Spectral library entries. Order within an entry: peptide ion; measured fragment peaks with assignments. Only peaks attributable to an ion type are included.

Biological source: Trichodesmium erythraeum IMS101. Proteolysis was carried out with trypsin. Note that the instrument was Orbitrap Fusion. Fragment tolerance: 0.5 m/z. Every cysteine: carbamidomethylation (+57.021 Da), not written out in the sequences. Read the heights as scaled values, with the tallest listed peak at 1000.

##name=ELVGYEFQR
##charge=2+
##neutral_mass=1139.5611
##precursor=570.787
m/z  RA  annotation
136.11  133  imm. Y
157.05  99  y1-H2O+
175.12  171  y1+
215.11  359  a2+
225.14  59  b2-H2O+
243.18  177  b2+
286.13  62  y2-NH3+
303.21  44  y2+
324.17  73  b3-H2O+
342.19  37  b3+
381.16  59  b4-H2O+
433.20  51  y3-NH3+
450.20  206  y3+
451.20  68  y3+ isotope
579.25  214  y4+
725.32  57  y5-NH3+
742.28  178  y5+
743.36  56  y5+ isotope
782.31  35  y6-NH3+
799.36  1000  y6+
898.45  328  y7+
899.47  158  y7+ isotope
Match confidence: almost certain, 99%

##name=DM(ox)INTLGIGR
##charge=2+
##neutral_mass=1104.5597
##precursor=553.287
m/z  RA  annotation
158.09  1000  y1-NH3+
175.10  332  y1+
232.12  215  y2+
258.15  153  y5++
263.01  640  b2+
345.16  183  y3+
402.23  341  y4+
490.26  127  b4+
515.34  202  y5+
573.20  175  b5-H2O+
616.32  294  y6+
713.36  210  y7-NH3+
730.35  759  y7+
843.49  462  y8+
Match confidence: almost certain, 99%

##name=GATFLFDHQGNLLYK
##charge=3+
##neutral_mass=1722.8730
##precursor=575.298
m/z  RA  annotation
136.06  674  imm. Y
147.10  600  y1+
212.15  220  y3++ or b3-H2O+
230.12  293  b3+
293.12  150  y2-NH3+
310.11  1000  y2+
359.09  190  b4-H2O+
423.23  328  y3+
472.22  179  b5-H2O+
486.75  411  y8++
536.27  324  y4+
544.26  230  y9++
618.31  420  y10++
674.84  522  y11++
707.38  557  y6+
734.30  177  b7-H2O+
748.36  364  y12++
798.86  152  y13++
835.43  268  y7+
972.48  234  y8+
1087.55  205  y9+
Match confidence: almost certain, 99%

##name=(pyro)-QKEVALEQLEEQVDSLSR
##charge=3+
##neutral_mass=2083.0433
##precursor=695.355
m/z  RA  annotation
175.15  99  y1+
240.16  306  b2+
262.23  122  y2+
351.17  133  b3-H2O+
369.17  195  b3+
370.21  46  b3+ isotope
375.29  71  y3+
440.26  137  a4+
450.26  45  b4-H2O+
462.28  571  y4+
463.34  199  y4+ isotope
468.24  178  b4+
539.31  203  b5+
540.27  77  b5+ isotope
559.29  83  y5-H2O+
577.31  1000  y5+
624.33  95  a6+
652.35  235  b6+ or y11++
676.35  520  y6+
677.35  246  y6+ isotope
763.42  49  b7-H2O+
781.38  141  b7+
782.39  82  b7+ isotope
786.43  65  y7-H2O+
787.38  183  y7-NH3+
788.39  98  y7-NH3+ isotope
804.42  409  y7+
805.40  253  y7+ isotope
891.41  66  b8-H2O+
892.43  77  b8-NH3+
909.45  189  b8+
915.45  110  y8-H2O+
933.43  414  y8+
1022.49  84  b9+
1023.51  67  b9+ isotope
1044.54  77  y9-H2O+
1045.49  111  y9-NH3+
1062.44  339  y9+
1063.46  234  y9+ isotope
1151.56  61  b10+
1175.52  127  y10+
1176.56  97  y10+ isotope
Match confidence: almost certain, 99%

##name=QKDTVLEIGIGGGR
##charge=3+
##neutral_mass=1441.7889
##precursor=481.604
m/z  RA  annotation
129.18  112  b2++
175.15  225  y1+
215.15  128  y2-NH3+
232.18  114  y2+
289.18  59  y3+
329.15  347  y4-NH3+
346.20  552  y4+
355.14  83  b3-NH3+
442.23  129  y5-NH3+
459.32  235  y5+
460.24  61  y5+ isotope
516.28  1000  y6+
517.29  365  y6+ isotope
554.30  116  b5-H2O+
572.32  204  b5+
573.26  60  b5+ isotope
629.34  268  y7+
630.33  103  y7+ isotope
667.43  62  b6-H2O+
668.40  111  b6-NH3+
669.38  59  b6-NH3+ isotope
685.38  439  b6+
686.41  123  b6+ isotope
758.37  131  y8+
796.41  141  b7-H2O+
Match confidence: almost certain, 99%